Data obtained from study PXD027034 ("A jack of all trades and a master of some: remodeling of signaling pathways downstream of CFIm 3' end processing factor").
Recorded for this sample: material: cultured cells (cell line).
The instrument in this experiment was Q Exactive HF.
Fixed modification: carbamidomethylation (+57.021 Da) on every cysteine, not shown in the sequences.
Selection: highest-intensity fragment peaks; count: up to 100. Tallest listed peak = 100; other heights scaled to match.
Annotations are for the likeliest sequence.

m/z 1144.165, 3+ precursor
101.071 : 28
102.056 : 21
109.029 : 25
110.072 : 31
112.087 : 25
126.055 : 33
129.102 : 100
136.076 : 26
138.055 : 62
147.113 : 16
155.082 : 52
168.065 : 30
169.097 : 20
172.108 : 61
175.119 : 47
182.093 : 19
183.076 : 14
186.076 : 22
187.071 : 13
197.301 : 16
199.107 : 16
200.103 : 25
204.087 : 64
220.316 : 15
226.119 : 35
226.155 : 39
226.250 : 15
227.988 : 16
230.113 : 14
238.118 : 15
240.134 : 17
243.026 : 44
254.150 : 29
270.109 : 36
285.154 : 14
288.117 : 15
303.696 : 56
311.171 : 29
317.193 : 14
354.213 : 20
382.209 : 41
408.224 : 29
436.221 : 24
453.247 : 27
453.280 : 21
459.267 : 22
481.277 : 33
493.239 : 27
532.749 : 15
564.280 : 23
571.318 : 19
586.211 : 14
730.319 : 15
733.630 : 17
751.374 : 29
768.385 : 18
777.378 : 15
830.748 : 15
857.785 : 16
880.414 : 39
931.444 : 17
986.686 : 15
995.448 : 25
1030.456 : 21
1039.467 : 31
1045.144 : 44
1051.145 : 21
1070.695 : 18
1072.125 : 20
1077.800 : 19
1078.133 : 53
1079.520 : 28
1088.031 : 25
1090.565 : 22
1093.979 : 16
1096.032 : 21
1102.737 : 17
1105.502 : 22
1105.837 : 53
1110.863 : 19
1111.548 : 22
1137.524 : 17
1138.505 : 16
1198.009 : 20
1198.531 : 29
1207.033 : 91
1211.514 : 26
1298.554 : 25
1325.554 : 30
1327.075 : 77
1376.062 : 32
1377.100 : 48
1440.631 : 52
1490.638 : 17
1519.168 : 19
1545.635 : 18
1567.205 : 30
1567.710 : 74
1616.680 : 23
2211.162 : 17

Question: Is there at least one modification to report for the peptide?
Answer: Yes, it is modified: phosphorylation on S12.

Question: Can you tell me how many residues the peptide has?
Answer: 34 residues long.

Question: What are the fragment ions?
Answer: y1 at 175.119, y3 at 317.193, y5 at 459.267, y7 at 751.374, y8 at 880.414, y9 at 995.448, y11 at 1211.514, y12 at 1325.554, y14 at 1545.635, y15 at 1616.680, y20++ at 1093.979, y22++ at 1207.033, y26++ at 1376.062, y32+++ at 1077.800, b2 at 200.103, b5 at 453.247, y22-NH3++ at 1198.531, y25-H3PO4++ at 1298.554, y26-H3PO4++ at 1327.075, y29-H3PO4++ at 1440.631, y32-H3PO4++ at 1567.205, b2-H2O at 182.093, b2-NH3 at 183.076, b5-NH3 at 436.221, b6-NH3 at 493.239, b7-NH3 at 564.280, b10-NH3 at 777.378, a1 at 101.071, a2 at 172.108, prec-NH3+++ at 1138.505, internal APG at 226.119, internal PGV at 254.150, internal GVGA at 285.154, internal PGVG at 311.171, internal PGVGA at 382.209, internal PGVGAV at 481.277, imm. E at 102.056, imm. R-NH3 at 112.087, imm. Y at 136.076, y32+++ iso1 at 1078.133, y32-H3PO4++ iso1 at 1567.710

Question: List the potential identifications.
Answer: QAPGVGAVGGGS(ph)PEREEVGAGYNSEDEYEAAAAR
Match probability: 0.99